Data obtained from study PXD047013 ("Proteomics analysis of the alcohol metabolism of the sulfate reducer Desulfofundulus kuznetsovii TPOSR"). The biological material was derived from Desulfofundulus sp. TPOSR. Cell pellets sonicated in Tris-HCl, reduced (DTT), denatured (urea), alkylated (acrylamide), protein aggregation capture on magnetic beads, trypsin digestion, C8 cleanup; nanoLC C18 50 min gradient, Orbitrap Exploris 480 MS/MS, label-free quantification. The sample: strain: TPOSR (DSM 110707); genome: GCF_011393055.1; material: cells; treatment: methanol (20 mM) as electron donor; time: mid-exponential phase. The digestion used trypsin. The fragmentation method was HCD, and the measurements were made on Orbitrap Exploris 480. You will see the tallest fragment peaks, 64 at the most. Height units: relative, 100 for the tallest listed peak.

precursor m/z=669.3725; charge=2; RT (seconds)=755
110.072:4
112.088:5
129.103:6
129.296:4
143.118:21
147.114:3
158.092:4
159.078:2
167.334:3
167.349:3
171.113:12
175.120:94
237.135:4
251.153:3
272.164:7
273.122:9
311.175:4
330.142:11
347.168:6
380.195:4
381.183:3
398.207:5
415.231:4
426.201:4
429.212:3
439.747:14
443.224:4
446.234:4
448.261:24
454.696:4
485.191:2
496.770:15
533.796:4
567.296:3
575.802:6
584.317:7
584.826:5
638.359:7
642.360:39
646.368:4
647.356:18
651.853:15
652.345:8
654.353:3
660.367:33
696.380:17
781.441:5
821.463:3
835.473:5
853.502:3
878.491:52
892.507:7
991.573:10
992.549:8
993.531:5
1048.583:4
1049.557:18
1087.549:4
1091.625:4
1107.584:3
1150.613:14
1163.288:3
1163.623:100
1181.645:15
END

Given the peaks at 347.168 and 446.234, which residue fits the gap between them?
They sit 99.066 apart, and that matches valine (V) (residue mass 99.068).

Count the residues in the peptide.
Residues: 13.

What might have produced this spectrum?
GITGNPRPVVGDR (99%)

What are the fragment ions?
112.088 R-NH3 immonium; 143.118 a2; 158.092 y1-NH3; 159.078 internal TG; 171.113 b2; 175.120 y1; 272.164 b3; 273.122 y2-NH3; 311.175 b4-H2O; 330.142 y3-NH3; 347.168 y3; 415.231 a5; 426.201 b5-NH3; 429.212 y4-NH3; 439.747 y8-NH3++; 443.224 b5; 446.234 y4; 448.261 y8++; 496.770 y9-NH3++; 533.796 y10++; 575.802 y11-NH3++; 584.317 y11++; 642.360 y6; 660.367 parent-H2O++; 696.380 b7; 781.441 y7-NH3; 878.491 y8-NH3; 892.507 b9; 991.573 b10; 1048.583 b11; 1049.557 y10-NH3; 1150.613 y11-NH3; 1163.623 b12